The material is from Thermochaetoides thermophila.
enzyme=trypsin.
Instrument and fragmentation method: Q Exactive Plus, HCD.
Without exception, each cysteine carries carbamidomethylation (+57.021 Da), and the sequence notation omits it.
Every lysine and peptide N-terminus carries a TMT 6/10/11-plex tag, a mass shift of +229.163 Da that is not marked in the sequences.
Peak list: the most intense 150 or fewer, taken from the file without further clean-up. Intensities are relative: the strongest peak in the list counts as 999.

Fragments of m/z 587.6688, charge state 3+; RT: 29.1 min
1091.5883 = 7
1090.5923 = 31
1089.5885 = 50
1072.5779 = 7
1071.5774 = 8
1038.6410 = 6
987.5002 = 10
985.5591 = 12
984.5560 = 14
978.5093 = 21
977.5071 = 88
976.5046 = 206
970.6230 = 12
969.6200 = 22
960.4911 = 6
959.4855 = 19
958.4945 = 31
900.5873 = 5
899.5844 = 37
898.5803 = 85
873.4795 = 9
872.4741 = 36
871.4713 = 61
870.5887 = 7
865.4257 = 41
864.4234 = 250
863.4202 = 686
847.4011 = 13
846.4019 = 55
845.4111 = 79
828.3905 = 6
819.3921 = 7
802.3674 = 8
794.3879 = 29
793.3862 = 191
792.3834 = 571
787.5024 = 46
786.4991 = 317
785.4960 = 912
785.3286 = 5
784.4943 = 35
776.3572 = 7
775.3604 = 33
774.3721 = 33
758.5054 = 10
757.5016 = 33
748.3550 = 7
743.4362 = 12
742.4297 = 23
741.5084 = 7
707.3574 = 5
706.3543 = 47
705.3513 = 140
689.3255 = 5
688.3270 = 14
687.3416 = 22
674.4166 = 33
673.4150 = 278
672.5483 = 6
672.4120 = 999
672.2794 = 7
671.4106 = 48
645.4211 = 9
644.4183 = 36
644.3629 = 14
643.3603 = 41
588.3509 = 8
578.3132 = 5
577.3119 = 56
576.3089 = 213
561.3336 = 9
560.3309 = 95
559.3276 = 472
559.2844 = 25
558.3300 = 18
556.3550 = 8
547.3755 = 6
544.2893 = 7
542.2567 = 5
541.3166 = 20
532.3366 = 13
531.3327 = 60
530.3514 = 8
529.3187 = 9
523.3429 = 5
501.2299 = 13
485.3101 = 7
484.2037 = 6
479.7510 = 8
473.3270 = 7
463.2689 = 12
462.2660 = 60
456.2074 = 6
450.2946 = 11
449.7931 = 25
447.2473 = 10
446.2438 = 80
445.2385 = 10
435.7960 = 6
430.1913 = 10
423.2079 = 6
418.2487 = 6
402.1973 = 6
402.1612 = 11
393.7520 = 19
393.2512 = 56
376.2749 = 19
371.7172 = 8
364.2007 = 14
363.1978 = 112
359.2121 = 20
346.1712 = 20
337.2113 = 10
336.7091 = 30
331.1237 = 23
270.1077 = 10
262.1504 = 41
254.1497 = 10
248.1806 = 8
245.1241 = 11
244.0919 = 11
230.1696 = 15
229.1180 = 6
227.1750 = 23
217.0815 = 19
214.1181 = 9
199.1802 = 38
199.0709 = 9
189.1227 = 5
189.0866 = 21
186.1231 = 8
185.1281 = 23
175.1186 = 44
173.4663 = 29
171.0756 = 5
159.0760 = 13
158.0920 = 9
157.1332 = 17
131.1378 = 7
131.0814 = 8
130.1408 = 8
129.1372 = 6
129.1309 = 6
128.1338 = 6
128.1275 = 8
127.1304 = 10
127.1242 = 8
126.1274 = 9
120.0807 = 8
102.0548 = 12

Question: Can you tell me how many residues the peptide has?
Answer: 14 residues in total.

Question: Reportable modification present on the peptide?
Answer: No, none.

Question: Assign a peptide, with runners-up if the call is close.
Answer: ESIILIASENVTSR (99%)

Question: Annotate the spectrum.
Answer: 175.1186: y1, 262.1504: y2, 363.1978: y3, 462.2660: y4, 576.3089: y5, 705.3513: y6, 792.3834: y7, 863.4202: y8, 976.5046: y9, 1089.5885: y10, 359.2121: b1, 446.2438: b2, 559.3276: b3, 672.4120: b4, 785.4960: b5, 898.5803: b6, 969.6200: b7, 158.0920: y1-NH3, 245.1241: y2-NH3, 346.1712: y3-NH3, 445.2385: y4-NH3, 559.2844: y5-NH3, 687.3416: y6-H2O, 688.3270: y6-NH3, 774.3721: y7-H2O, 775.3604: y7-NH3, 845.4111: y8-H2O, 846.4019: y8-NH3, 423.2079: y8-H2O++, 958.4945: y9-H2O, 959.4855: y9-NH3, 479.7510: y9-H2O++, 1071.5774: y10-H2O, 541.3166: b3-H2O, 1038.6410: b8-H2O, 418.2487: a2, 531.3327: a3, 644.4183: a4, 757.5016: a5, 870.5887: a6, 131.0814: internal AS-CO, 157.1332: internal IA-CO, 159.0760: internal AS, 171.0756: internal TS-H2O, 185.1281: internal IA, 186.1231: internal NV-CO, 189.0866: internal TS, 199.0709: internal SE-H2O, 199.1802: internal II-CO, 214.1181: internal NV, 217.0815: internal SE, 227.1750: internal II, 244.0919: internal EN, 331.1237: internal SEN, 402.1612: internal ASEN, 402.1973: internal NVTS, 430.1913: internal SENV, 102.0548: imm. E, 230.1696: cleaved tag, 126.1274: reporter ion, 127.1242: reporter ion, 127.1304: reporter ion, 128.1275: reporter ion, 128.1338: reporter ion, 129.1309: reporter ion, 129.1372: reporter ion, 130.1408: reporter ion, 131.1378: reporter ion, 364.2007: y3 isotope, 447.2473: b2 isotope, 463.2689: y4 isotope, 532.3366: a3 isotope, 560.3309: b3 isotope, 561.3336: b3 2nd isotope, 577.3119: y5 isotope, 578.3132: y5 2nd isotope, 645.4211: a4 isotope, 673.4150: b4 isotope, 674.4166: b4 2nd isotope, 689.3255: y6-NH3 isotope, 706.3543: y6 isotope, 707.3574: y6 2nd isotope, 758.5054: a5 isotope, 776.3572: y7-NH3 isotope, 786.4991: b5 isotope, 787.5024: b5 2nd isotope, 793.3862: y7 isotope, 794.3879: y7 2nd isotope, 847.4011: y8-NH3 isotope, 864.4234: y8 isotope, 865.4257: y8 2nd isotope, 899.5844: b6 isotope, 900.5873: b6 2nd isotope, 960.4911: y9-NH3 isotope, 970.6230: b7 isotope, 977.5071: y9 isotope, 978.5093: y9 2nd isotope, 1072.5779: y10-H2O isotope, 1090.5923: y10 isotope, 1091.5883: y10 2nd isotope